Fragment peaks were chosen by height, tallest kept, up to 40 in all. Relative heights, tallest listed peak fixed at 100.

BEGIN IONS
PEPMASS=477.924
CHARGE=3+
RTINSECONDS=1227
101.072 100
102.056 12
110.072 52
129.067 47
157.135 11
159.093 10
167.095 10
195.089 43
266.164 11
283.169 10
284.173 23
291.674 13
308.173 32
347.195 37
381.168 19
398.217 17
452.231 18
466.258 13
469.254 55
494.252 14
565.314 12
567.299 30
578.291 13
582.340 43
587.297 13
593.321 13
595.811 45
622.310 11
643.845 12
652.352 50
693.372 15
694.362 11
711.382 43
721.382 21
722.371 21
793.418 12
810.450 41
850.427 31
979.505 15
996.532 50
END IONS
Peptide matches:
#1 GALGHWVEIANHK (confidence 0.99)
Modifications: none
Molecular formula: C65H98N20O17
Monoisotopic mass: 1430.7419 Da
Matched intensity: 89%
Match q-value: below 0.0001
From protein: Ferredoxin hydrogenase (DEACI_0833, A0A8S0WWC6)
Protein positions: 432-444
Taxon: Acididesulfobacillus acetoxydans
Measured neutral mass: 1430.750 Da
Order not fixed by the main ion series: G1-A2, H12-K13
What each peak is: 101.072 a2 | 102.056 E immonium | 110.072 H immonium | 129.067 b2 | 159.093 W immonium | 167.095 internal-GH-CO | 195.089 internal-GH | 266.164 y2-H2O | 284.173 y2 | 291.674 y5++ | 308.173 internal-LGH | 381.168 internal-GHW | 398.217 y3 | 452.231 y4-NH3 | 469.254 y4 | 494.252 internal-LGHW | 565.314 y5-NH3 | 567.299 y9++ | 582.340 y5 | 587.297 y10-NH3++ | 595.811 y10++ | 622.310 b6 | 643.845 y11-NH3++ | 652.352 y11++ | 693.372 y6-H2O | 694.362 y6-NH3 | 711.382 y6 | 721.382 b7 | 793.418 y7-NH3 | 810.450 y7 | 850.427 b8 | 979.505 y8-NH3 | 996.532 y8

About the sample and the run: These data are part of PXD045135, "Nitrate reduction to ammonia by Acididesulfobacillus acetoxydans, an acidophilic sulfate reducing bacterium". Material from Acididesulfobacillus acetoxydans was analysed. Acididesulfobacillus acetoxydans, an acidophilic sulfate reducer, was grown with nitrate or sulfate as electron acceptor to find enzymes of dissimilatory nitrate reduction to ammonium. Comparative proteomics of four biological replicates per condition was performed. Recorded for this sample: strain: DSM 29876; material: cells; medium: anoxic basal medium with glycerol and yeast extract; time: mid-exponential phase; treatment: nitrate as electron acceptor (20 mM nitrate). Digestion was done with trypsin. Run on Orbitrap Exploris 480, fragmented with HCD.